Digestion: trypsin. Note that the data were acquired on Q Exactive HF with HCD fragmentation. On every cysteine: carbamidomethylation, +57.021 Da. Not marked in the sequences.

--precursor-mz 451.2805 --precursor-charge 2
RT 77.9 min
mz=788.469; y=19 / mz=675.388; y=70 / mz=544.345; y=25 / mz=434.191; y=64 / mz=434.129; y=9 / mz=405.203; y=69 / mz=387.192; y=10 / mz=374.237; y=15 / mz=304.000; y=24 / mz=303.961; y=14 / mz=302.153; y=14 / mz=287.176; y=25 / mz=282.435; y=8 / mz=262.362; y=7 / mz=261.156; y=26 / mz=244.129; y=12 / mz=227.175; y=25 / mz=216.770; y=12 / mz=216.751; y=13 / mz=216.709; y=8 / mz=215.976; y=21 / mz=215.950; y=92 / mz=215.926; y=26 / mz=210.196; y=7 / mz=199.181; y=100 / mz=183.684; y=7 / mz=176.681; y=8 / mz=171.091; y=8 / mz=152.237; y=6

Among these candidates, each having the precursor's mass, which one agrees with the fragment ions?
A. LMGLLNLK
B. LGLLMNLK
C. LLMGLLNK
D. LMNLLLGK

C
How many b and y ions match? 3 for A, 2 for B, 6 for C and 1 for D.

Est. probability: 99%
Fragment assignments: 199.181: a2, 227.175: b2, 244.129: y2-17, 261.156: y2, 302.153: int LMG, 374.237: y3, 544.345: y5, 675.388: y6, 788.469: y7